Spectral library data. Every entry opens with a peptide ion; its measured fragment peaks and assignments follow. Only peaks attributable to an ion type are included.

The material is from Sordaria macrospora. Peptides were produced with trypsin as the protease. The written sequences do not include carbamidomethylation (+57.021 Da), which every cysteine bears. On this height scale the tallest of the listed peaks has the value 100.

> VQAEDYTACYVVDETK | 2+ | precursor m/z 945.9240
<pre>
[130.087, 3] "y1-NH3"
[136.076, 13] "Y immonium"
[147.112, 7] "y1"
[200.103, 4] "QA internal"
[200.139, 6] "a2"
[201.087, 6] "AE internal"
[211.107, 33] "b2-NH3"
[228.134, 100] "b2"
[245.076, 4] "ED internal"
[248.160, 20] "y2"
[299.171, 39] "b3"
[316.114, 12] "AED internal"
[329.145, 11] "QAE internal"
[359.192, 10] "y3-H2O"
[377.202, 8] "y3"
[395.135, 3] "ACY internal"
[400.216, 3] "a4"
[423.168, 4] "CYV internal"
[428.212, 9] "b4"
[444.173, 6] "QAED internal"
[451.182, 5] "DYTA internal"
[479.173, 3] "AEDY internal"
[492.230, 44] "y4"
[494.207, 4] "ACYV internal"
[543.240, 9] "b5"
[591.299, 44] "y5"
[690.365, 23] "y6"
[789.337, 3] "b7-H2O"
[853.432, 23] "y7"
[996.434, 3] "y8-NH3"
[1013.463, 43] "y8"
[1084.500, 65] "y9"
[1185.543, 85] "y10"
[1348.605, 45] "y11"
[1463.636, 49] "y12"
[1574.662, 4] "y13-H2O"
[1645.698, 9] "y14-H2O"
[1663.716, 76] "y14"
</pre>
ID confidence: 99%

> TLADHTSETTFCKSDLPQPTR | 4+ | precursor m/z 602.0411
<pre>
[175.119, 15] "y1"
[187.144, 94] "a2"
[198.123, 2] "PQ-CO internal"
[199.108, 2] "PT internal"
[215.138, 18] "b2"
[226.118, 17] "PQ internal"
[239.112, 2] "HT internal"
[276.168, 2] "y2"
[289.134, 7] "CK internal"
[291.160, 2] "y5-NH3++"
[299.669, 11] "y5++"
[308.106, 3] "FC internal"
[324.128, 7] "ADH internal"
[356.193, 8] "y3-NH3"
[373.219, 100] "y3"
[425.179, 3] "ADHT internal"
[444.244, 7] "KSDL internal"
[484.254, 6] "y4-NH3"
[501.276, 14] "y4"
[538.256, 4] "b5"
[598.330, 74] "y5"
[639.303, 4] "b6"
[708.324, 3] "b7-H2O"
[711.415, 23] "y6"
[775.878, 3] "y13++"
[826.442, 4] "y7"
[837.369, 5] "b8-H2O"
[838.864, 3] "b15-H2O++"
[847.864, 3] "b15++"
[855.385, 8] "b8"
[913.471, 36] "y8"
[938.423, 4] "b9-H2O"
[956.431, 8] "b9"
[1041.563, 13] "y9"
[1186.529, 4] "b11-H2O"
[1201.592, 3] "y10"
[1204.539, 3] "b11"
</pre>
ID confidence: 99%